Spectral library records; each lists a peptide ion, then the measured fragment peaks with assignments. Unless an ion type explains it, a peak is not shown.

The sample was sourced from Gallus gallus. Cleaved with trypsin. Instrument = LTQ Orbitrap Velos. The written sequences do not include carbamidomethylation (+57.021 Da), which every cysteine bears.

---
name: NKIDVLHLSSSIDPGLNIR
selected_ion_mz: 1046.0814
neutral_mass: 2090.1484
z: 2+
Mz: [110.072, 173.129, 175.119, 201.124, 226.119, 243.146, 356.231, 471.257, 570.323, 669.405, 683.411, 784.429, 820.470, 933.554, 1020.578, 1071.588, 1158.613, 1271.696, 1405.726, 1408.760, 1422.761, 1521.836, 1735.927, 1849.022]
rel_int: [6, 2, 9, 2, 3, 3, 5, 4, 7, 100, 9, 3, 11, 14, 3, 5, 20, 14, 3, 23, 51, 7, 6, 5]
assignment: ["immonium H", "internal LS-CO", "y1", "internal LS", "b2-NH3", "b2", "b3", "b4", "b5", "y6", "b6", "y7", "b7", "b8", "b9", "y10", "y11", "y12", "b13-NH3", "y13", "b13", "y14", "y16", "y17"]
ID confidence: 99%

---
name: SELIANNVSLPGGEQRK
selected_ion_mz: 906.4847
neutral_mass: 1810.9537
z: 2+
Mz: [101.072, 102.056, 129.102, 147.113, 189.088, 217.083, 330.167, 443.253, 514.292, 771.412, 798.449, 824.421, 841.438, 884.502, 897.974, 971.529, 1070.591, 1184.634, 1298.685, 1369.718, 1482.793, 1811.958]
rel_int: [3, 1, 8, 1, 1, 10, 14, 3, 1, 31, 3, 1, 1, 4, 7, 15, 4, 5, 9, 17, 3, 100]
assignment: ["immonium Q", "immonium E", "y1-H2O", "y1", "a2", "b2", "b3", "b4", "b5", "y7", "y15++", "b8-NH3", "b8", "y8", "parent-NH3++", "y9", "y10", "y11", "y12", "y13", "y14", "parent"]
ID confidence: 99%